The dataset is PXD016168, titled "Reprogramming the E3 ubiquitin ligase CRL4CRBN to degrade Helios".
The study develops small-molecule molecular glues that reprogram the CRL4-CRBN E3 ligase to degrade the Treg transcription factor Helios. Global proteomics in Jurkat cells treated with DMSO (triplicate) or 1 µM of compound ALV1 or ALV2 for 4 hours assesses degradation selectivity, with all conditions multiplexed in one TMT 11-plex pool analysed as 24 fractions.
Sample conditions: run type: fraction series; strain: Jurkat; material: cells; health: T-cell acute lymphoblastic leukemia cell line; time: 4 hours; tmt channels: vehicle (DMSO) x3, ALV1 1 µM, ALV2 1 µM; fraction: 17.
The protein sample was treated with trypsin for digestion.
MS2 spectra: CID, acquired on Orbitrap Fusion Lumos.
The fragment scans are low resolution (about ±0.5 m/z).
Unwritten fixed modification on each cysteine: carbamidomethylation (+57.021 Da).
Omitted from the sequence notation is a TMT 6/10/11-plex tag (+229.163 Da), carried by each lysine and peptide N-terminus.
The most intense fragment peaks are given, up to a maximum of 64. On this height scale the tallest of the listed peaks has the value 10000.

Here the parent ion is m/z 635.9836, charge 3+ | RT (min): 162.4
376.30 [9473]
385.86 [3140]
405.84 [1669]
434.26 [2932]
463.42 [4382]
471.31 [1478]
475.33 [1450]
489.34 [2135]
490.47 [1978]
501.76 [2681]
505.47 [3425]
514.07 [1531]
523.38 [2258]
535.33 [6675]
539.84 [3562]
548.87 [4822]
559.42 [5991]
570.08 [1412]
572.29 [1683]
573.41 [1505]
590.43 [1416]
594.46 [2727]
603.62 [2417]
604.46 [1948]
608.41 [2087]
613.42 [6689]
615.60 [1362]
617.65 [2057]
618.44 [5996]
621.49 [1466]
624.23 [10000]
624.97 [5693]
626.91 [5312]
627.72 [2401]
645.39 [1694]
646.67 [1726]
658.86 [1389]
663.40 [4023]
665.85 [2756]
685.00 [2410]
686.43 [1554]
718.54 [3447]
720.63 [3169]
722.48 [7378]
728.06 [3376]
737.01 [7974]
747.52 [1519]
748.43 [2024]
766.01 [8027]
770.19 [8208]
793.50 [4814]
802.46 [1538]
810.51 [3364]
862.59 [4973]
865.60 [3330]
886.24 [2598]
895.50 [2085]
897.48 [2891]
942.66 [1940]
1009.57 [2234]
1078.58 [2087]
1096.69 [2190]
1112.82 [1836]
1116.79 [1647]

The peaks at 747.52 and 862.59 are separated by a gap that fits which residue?
Delta = 115.07; match: aspartate (D) (residue mass 115.03).

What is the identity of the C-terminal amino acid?
R = arginine.

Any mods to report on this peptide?
None to report.

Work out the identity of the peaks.
y6 2+ 405.84; y3 434.26; b6 2+ 505.47; y4 535.33; b7-H2O 2+ 539.84; b7 2+ 548.87; a3 590.43; b8-H2O 2+ 613.42; b3 618.44; y5 663.40; b9 2+ 686.43; b10-H2O 2+ 728.06; b10 2+ 737.01; b4 747.52; b11 2+ 802.46; y6 810.51; b5 862.59; y7 897.48; b6 1009.57; b7-H2O 1078.58; b7 1096.69

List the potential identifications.
FLQEDFSFQTMQR (confidence 0.99)